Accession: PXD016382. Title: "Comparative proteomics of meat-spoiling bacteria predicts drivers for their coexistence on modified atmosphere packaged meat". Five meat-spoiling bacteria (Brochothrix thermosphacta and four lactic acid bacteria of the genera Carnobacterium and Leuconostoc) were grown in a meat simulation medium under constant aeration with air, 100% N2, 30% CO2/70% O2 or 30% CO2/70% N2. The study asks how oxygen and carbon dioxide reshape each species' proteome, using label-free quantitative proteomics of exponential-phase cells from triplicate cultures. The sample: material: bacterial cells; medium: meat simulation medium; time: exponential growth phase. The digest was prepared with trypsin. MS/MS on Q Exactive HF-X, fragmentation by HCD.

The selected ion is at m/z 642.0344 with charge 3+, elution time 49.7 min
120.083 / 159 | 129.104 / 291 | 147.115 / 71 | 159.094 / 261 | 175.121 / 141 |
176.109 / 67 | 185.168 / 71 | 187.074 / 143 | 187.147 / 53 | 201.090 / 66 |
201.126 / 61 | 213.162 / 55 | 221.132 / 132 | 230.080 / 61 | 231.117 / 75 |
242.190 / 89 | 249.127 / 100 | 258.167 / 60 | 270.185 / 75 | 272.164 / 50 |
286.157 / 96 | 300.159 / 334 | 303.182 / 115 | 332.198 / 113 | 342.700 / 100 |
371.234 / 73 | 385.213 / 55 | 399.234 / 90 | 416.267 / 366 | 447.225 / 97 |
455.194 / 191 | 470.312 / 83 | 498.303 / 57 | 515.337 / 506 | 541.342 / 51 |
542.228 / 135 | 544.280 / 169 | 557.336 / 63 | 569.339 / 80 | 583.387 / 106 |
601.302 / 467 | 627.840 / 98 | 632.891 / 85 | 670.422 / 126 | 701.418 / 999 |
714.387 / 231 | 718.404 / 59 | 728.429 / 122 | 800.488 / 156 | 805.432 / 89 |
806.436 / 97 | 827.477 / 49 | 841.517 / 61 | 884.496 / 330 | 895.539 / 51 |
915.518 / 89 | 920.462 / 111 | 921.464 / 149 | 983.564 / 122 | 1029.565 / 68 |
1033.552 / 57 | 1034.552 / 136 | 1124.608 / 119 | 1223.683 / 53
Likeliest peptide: IKEVLSPGANDVWVIQR
Match probability: 0.99
Lower-ranked matches: nothing close
Formula: C87H142N24O25 | Monoisotopic mass: 1923.0578 Da | Bond coverage: 12 of 16 | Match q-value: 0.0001 | Protein match: Ribosome maturation factor RimM (rimM, A0AAW9K891) | Location: 120-136 | Precursor neutral mass: 1923.081 Da | Residues whose order the peaks leave open: I1-K2, V4-L5, P7-A9
Fragment assignments: 175.121 y1 +R, 303.182 y2 +Q, 416.267 y3 +I, 515.337 y4 +V, 701.418 y5 +W, 800.488 y6 +V, 915.518 y7 +D, 1029.565 y8 +N, 627.840 y11²⁺ +PGA, 242.190 b2 +IK, 371.234 b3 +E, 583.387 b5 +VL, 670.422 b6 +S, 895.539 b9 +PGA, 1124.608 b11 +ND, 1223.683 b12 +V, 286.157 y2-NH3, 342.700 y5-NH3²⁺, 185.168 internal-VL-CO, 201.126 internal-LS, 213.162 internal-VL, 230.080 internal-ND, 455.194 internal-PGAND, 159.094 imm. W